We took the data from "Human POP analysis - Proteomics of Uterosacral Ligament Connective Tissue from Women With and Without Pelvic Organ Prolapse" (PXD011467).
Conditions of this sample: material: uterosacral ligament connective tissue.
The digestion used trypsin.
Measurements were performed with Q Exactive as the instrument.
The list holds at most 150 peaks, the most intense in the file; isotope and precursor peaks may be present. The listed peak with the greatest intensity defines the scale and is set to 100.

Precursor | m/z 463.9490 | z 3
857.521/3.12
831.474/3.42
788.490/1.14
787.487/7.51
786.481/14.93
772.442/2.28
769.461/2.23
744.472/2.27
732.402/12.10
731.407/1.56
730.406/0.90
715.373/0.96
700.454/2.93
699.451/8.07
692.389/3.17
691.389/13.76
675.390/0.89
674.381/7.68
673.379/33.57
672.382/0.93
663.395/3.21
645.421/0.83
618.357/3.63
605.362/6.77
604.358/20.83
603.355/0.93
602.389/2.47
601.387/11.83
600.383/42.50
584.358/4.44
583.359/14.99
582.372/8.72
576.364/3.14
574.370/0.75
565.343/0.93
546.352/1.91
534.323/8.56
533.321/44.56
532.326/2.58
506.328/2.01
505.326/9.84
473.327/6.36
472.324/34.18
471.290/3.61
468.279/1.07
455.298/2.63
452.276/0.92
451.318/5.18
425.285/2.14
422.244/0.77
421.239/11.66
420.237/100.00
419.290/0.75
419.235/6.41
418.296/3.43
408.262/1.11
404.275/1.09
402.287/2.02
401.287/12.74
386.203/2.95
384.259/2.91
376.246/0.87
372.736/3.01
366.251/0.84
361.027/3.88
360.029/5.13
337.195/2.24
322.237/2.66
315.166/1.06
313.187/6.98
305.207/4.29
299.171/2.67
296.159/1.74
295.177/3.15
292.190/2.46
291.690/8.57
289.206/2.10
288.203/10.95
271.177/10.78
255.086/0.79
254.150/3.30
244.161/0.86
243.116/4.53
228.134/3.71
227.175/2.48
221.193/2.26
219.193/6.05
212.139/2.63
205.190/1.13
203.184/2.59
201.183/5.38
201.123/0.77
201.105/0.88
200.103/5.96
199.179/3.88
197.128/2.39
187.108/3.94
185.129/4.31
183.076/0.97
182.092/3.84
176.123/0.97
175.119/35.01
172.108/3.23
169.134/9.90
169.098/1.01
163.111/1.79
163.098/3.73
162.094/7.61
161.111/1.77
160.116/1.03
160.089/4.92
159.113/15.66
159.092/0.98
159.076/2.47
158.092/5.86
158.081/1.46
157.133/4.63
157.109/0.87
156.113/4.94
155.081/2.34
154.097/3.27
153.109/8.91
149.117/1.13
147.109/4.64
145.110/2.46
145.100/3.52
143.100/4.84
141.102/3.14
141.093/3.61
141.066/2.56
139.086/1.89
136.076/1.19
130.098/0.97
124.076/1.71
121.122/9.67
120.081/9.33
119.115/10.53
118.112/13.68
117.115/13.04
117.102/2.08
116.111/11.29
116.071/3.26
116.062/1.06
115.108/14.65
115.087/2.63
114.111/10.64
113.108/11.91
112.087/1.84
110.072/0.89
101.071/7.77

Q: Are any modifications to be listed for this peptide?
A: The answer is yes: an iTRAQ 8-plex tag on the N-terminus.

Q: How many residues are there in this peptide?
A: Residue count: 10.

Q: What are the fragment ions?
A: 175.119 is y1 | 288.203 is y2 | 401.287 is y3 | 472.324 is y4 | 600.383 is y5 | 699.451 is y6 | 786.481 is y7 | 857.521 is y8 | 420.237 is b1 | 533.321 is b2 | 604.358 is b3 | 691.389 is b4 | 157.109 is y1-H2O | 158.092 is y1-NH3 | 271.177 is y2-NH3 | 384.259 is y3-NH3 | 455.298 is y4-NH3 | 583.359 is y5-NH3 | 769.461 is y7-NH3 | 673.379 is b4-H2O | 505.326 is a2 | 576.364 is a3 | 663.395 is a4 | 141.066 is internal AS-H2O | 157.133 is internal LA-CO | 159.076 is internal AS | 159.113 is internal SV-CO | 169.098 is internal SV-H2O | 172.108 is internal QA-CO | 185.129 is internal LA | 187.108 is internal SV | 199.179 is internal LL-CO | 200.103 is internal QA | 227.175 is internal LL | 228.134 is internal VQ | 299.171 is internal VQA | 313.187 is internal QAL | 315.166 is internal SVQ | 386.203 is internal ASVQ | 101.071 is imm. Q | 112.087 is imm. R-NH3 | 113.108 is reporter | 114.111 is reporter | 115.108 is reporter | 116.111 is reporter | 117.102 is reporter | 117.115 is reporter | 118.112 is reporter | 119.115 is reporter | 121.122 is reporter | 160.116 is internal SV-CO 13C | 176.123 is y1 13C | 201.105 is internal QA 13C | 289.206 is y2 13C | 402.287 is y3 13C | 421.239 is b1 13C | 422.244 is b1 13C2 | 473.327 is y4 13C | 506.328 is a2 13C | 534.323 is b2 13C | 584.358 is y5-NH3 13C | 601.387 is y5 13C | 602.389 is y5 13C2 | 605.362 is b3 13C | 674.381 is b4-H2O 13C | 675.390 is b4-H2O 13C2 | 692.389 is b4 13C | 700.454 is y6 13C | 787.487 is y7 13C | 788.490 is y7 13C2

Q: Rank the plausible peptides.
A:
  (+304.21)-DLASVQALLR (firm)

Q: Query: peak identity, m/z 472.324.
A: The signal at m/z 472.324 corresponds to y4, namely the last 4 residues (ALLR), charge 1+.

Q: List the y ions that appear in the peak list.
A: y1, y2, y3, y4, y5, y6, y7 and y8.